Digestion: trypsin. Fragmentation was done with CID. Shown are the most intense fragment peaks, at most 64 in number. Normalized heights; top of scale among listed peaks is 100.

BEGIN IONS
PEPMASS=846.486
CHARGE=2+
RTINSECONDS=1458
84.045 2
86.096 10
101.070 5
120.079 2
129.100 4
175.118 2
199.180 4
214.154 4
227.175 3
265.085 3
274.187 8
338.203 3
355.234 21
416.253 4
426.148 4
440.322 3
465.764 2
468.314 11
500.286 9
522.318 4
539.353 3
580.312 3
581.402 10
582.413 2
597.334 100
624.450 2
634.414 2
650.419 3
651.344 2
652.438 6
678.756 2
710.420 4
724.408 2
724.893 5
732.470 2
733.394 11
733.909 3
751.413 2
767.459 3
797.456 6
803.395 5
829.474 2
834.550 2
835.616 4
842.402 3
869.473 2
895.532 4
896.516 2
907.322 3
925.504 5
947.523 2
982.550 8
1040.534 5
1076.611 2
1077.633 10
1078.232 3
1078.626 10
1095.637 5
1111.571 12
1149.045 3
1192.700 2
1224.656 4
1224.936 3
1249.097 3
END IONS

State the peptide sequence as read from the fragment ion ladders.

The precursor at m/z 846.486, charge 2+, has a neutral mass of 1690.957 Da.

y ions, from the C-terminus, starting at water plus a proton (19.018):
y1 175.118: +156.100 = R
y2 274.187: +99.069 = V
y4 500.286: +226.099 = a gap that fits E + P (order open)
y5 597.334: +97.048 = P
y6 710.420: +113.086 = L/I
y7 797.456: +87.036 = S
y8 925.504: +128.048 = Q
y9 1040.534: +115.030 = D
y10 1111.571: +71.037 = A
y11 1224.656: +113.085 = L/I
From the last y ion to the whole peptide (MH+): 467.31 = an unresolved gap

The b ions, taken from the N-terminus, build up from a proton (1.007):
b2 227.175: +226.168 = a gap consistent with L/I + L/I
b3 355.234: +128.059 = Q
b4 468.314: +113.080 = L/I
b5 581.402: +113.088 = L/I
b6 652.438: +71.036 = A
b7 767.459: +115.021 = D
b8 895.532: +128.073 = Q
b9 982.550: +87.018 = S
b10 1095.637: +113.087 = L/I
b11 1192.700: +97.063 = P

What the steps support is <gap 226.168>QLLADQSLP<gap 226.099>VR; they leave the rest open. Leu and Ile weigh the same, so both are written L.

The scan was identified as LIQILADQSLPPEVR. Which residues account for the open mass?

LI accounts for the 226.168 gap (calc. 226.168).
PE accounts for the 226.099 gap (calc. 226.095).
Whole peptide: calculated 1690.962 Da, measured 1690.957.

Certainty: confident, 99%
What each peak is:
- y5, 597.334
- b3, 355.234
- y10, 1111.571
- b4, 468.314
- y13 2+, 733.394
- b10-NH3, 1078.626
- b5, 581.402
- Imm-L/I, 86.096
- b10-H2O, 1077.633
- y4, 500.286
- y2, 274.187
- b9, 982.550
- y7, 797.456
- b6, 652.438
- y9, 1040.534
- b10, 1095.637
- y13-NH3 2+, 724.893
- Imm-Q, 101.070
- y8, 925.504
- b8, 895.532
- y6, 710.420
- y11, 1224.656
- a2, 199.180
- a4, 440.322
- b3-NH3, 338.203
- y5-NH3, 580.312
- b2, 227.175
- b7, 767.459
- Imm-E-H2O, 84.045
- y1, 175.118
- y13-H2O 2+, 724.408
- b11, 1192.700